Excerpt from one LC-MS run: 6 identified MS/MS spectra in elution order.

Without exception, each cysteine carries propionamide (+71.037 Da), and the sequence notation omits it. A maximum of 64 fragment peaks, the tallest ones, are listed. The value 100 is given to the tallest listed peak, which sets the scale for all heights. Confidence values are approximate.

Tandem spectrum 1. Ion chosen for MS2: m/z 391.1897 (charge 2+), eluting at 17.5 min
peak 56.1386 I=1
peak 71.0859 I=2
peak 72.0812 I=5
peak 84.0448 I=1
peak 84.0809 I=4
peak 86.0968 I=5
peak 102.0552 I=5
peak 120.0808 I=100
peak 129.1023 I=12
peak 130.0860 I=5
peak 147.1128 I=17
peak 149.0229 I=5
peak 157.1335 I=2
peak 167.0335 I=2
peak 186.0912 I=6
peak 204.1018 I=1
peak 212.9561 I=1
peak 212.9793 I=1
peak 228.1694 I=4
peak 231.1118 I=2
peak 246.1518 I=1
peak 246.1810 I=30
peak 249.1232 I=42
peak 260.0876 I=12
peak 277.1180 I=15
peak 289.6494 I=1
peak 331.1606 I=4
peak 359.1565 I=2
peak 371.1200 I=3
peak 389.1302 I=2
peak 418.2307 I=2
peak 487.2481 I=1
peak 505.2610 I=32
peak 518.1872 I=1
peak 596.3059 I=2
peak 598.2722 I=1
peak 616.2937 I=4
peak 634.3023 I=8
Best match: FESGDVK
Posterior probability: 99%
Modified residues: none
Theoretical neutral mass: 780.3654 Da
Mass error: -0.7 ppm
Explained intensity: 88%
Taxon: Bos taurus
Order not fixed by the main ion series: G4-D5
Explained peaks:
y1	147.11
y2	246.18
y4	418.23
y5	505.26
y6	634.30
b2	277.12
y1-H2O	129.10
y1-NH3	130.09
y2-H2O	228.17
y5-H2O	487.25
y6-H2O	616.29
b5-H2O	518.19
a2	249.12
internal SGD	260.09
internal SGDV	359.16
internal ESGD	389.13
immonium V	72.08
immonium E-H2O	84.04
immonium K-NH3	84.08
immonium E	102.06
immonium F	120.08

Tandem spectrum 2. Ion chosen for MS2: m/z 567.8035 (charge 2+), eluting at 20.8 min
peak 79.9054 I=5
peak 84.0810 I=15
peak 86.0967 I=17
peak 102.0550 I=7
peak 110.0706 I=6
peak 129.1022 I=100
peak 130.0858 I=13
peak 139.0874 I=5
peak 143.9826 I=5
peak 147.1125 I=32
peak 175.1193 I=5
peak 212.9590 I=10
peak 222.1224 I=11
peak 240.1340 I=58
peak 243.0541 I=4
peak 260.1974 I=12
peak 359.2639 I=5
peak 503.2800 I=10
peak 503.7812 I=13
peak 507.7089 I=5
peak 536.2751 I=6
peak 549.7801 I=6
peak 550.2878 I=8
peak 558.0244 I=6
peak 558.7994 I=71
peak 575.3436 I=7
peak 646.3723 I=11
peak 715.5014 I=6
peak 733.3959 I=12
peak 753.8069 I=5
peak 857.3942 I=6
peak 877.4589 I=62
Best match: EKGSSASEVLK
Posterior probability: 99%
Modified residues: none
Theoretical neutral mass: 1133.5928 Da
Mass error: -0.3 ppm
Explained intensity: 83%
Taxon: Bos taurus
Order not fixed by the main ion series: G3-S4, S7-E8
Explained peaks:
y1	147.11
y2	260.20
y3	359.26
y5	575.34
y6	646.37
y7	733.40
y9	877.46
y10++	503.28
y1-H2O	129.10
y1-NH3	130.09
b2-H2O	240.13
b9-H2O	857.39
a1	102.06
prec-H2O++	558.80
immonium K-NH3	84.08
immonium L/I	86.10
y10++ iso1	503.78

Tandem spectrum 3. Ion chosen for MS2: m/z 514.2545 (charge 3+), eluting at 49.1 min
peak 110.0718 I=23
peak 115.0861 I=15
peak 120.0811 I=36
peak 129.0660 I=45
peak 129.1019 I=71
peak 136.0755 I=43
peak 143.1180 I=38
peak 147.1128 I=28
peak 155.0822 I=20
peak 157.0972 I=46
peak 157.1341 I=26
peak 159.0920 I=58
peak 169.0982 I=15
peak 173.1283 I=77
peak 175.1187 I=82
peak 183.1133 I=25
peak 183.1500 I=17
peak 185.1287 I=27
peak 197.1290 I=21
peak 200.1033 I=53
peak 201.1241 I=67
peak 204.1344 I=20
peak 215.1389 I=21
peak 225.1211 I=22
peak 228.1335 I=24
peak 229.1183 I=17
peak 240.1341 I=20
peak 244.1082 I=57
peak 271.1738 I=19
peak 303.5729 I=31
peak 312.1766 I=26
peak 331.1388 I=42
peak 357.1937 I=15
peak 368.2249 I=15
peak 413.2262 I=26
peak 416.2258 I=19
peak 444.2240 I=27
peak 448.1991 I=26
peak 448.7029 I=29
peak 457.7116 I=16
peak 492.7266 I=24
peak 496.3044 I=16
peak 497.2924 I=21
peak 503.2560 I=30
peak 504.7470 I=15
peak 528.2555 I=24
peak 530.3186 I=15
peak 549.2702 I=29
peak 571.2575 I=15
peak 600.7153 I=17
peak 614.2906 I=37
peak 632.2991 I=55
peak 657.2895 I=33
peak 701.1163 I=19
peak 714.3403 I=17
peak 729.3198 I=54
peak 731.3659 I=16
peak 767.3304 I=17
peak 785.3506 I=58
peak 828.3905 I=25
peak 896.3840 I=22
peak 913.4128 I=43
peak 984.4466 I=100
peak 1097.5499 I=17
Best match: LSGWLAQQEDTHR
Posterior probability: 99%
Modified residues: none
Theoretical neutral mass: 1539.7430 Da
Mass error: -0.9 ppm
Explained intensity: 55%
Taxon: Bos taurus
Order not fixed by the main ion series: G3-W4
Explained peaks:
y1	175.12
y2	312.18
y3	413.23
y4	528.26
y5	657.29
y6	785.35
y7	913.41
y8	984.45
y8++	492.73
y9	1097.55
y9++	549.27
y12++	714.34
b2	201.12
b4	444.22
y6-H2O	767.33
y7-NH3	896.38
y7-H2O++	448.20
y7-NH3++	448.70
b2-H2O	183.11
b3-H2O	240.13
a2	173.13
a4	416.23
internal LA-CO	157.13
internal LA	185.13
internal AQ	200.10
internal GW	244.11
internal SGW	331.14
internal GWL	357.19
immonium H	110.07
immonium W	159.09

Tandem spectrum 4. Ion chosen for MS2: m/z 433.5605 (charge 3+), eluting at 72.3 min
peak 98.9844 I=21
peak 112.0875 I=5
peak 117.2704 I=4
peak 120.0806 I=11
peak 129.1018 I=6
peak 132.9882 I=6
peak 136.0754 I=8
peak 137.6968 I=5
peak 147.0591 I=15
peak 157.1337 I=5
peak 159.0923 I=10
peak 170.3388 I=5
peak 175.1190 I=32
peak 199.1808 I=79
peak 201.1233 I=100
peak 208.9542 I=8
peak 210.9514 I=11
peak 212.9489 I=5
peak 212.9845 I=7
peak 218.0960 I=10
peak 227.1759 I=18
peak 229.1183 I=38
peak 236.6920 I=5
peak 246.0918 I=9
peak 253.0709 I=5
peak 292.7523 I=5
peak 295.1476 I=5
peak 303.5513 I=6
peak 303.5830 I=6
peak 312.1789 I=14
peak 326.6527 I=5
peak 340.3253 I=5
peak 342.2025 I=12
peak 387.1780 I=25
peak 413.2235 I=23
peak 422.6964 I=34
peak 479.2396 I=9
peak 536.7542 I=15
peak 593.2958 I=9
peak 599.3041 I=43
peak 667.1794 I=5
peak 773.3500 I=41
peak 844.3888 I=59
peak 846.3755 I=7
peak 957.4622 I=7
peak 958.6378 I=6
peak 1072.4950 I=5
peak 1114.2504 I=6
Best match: LLDIACWTHR
Posterior probability: 99%
Modified residues: only the fixed ones
Theoretical neutral mass: 1297.6601 Da
Mass error: -0.4 ppm
Explained intensity: 77%
Order not fixed by the main ion series: none
Explained peaks:
y1	175.12
y2	312.18
y3	413.22
y4	599.30
y5	773.35
y5++	387.18
y6	844.39
y6++	422.70
y7	957.46
y7++	479.24
y8	1072.50
y8++	536.75
y9++	593.30
b2	227.18
b3	342.20
y2-NH3	295.15
a2	199.18
internal LD-CO	201.12
internal AC-CO	218.10
internal LD	229.12
internal AC	246.09
immonium R-NH3	112.09
immonium W	159.09

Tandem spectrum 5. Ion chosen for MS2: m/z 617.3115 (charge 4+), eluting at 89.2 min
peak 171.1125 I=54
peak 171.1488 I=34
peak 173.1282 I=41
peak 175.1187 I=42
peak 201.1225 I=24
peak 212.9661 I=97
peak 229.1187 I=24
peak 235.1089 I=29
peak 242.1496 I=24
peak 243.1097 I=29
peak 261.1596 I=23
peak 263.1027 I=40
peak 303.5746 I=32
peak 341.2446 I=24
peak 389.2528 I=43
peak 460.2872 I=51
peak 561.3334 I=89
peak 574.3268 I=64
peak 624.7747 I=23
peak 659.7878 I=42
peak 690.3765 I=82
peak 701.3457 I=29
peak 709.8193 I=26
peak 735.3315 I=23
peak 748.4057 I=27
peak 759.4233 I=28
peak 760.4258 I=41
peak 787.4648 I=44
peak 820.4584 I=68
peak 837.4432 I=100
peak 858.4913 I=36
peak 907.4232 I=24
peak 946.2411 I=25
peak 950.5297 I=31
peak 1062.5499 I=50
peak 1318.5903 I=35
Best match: EDEDDKTVSDLAVVLFETATLR
Posterior probability: 90%
Modified residues: none
Theoretical neutral mass: 2465.2173 Da
Mass error: -0.2 ppm
Explained intensity: 34%
Taxon: Bos taurus
Order not fixed by the main ion series: E1-A12, T20-L21
Explained peaks:
y1	175.12
y3	389.25
y4	460.29
y5	561.33
y6	690.38
y7	837.44
y8	950.53
b12++	659.79
y14-NH3++	759.42

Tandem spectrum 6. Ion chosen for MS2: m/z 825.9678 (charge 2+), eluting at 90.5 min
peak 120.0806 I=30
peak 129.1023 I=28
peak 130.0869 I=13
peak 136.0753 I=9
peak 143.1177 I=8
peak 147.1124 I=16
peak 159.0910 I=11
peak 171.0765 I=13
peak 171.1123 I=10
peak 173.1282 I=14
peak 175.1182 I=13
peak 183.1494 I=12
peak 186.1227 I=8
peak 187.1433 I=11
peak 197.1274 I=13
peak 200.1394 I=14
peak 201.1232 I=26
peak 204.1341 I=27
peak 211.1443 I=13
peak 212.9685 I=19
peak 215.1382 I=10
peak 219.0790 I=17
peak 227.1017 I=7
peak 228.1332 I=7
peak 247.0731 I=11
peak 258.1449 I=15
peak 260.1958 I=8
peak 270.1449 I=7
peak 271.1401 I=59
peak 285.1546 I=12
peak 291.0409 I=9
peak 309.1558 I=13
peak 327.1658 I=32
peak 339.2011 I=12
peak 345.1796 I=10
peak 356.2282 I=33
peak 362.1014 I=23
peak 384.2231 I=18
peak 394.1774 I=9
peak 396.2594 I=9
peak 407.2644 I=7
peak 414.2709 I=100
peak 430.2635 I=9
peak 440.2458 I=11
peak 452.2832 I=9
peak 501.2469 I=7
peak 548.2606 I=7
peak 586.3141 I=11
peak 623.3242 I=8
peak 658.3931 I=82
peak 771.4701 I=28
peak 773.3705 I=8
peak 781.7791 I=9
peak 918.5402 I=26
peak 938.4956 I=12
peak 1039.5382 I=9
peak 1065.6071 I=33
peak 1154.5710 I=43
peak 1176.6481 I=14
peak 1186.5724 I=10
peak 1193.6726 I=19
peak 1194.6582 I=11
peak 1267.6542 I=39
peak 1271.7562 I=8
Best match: SGISLQFFLPFPIGK
Posterior probability: 99%
Modified residues: none
Theoretical neutral mass: 1649.9181 Da
Mass error: +1.8 ppm
Explained intensity: 52%
Taxon: Bos taurus
Order not fixed by the main ion series: S1-I3, P10-F11, P12-I13
Explained peaks:
y1	147.11
y2	204.13
y4	414.27
y6	658.39
y7	771.47
y8	918.54
y9	1065.61
y10	1193.67
b3	258.14
b4	345.18
b6	586.31
y1-H2O	129.10
y1-NH3	130.09
y2-H2O	186.12
y4-H2O	396.26
y10-NH3	1176.65
b4-H2O	327.17
b5-H2O	440.25
internal GI-CO	143.12
internal GI	171.11
internal IS-CO	173.13
internal LP-CO	183.15
internal IS	201.12
internal LP	211.14
immonium F	120.08
Further peaks fit a co-eluting peptide: VGNIIDTMITDAFLK (2+, m/z 825.94): y2 260.20, b3 271.14, b4 384.22, y3 407.26, y8 938.50, y10 1154.57, y11 1267.65

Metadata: The sample material stems from Bos taurus. Recorded for this sample: strain: German Holstein; material: kidney cortex and medulla; medium: total mixed ration, 15% crude protein. The proteins had been digested by trypsin. MS instrument: Q Exactive HF.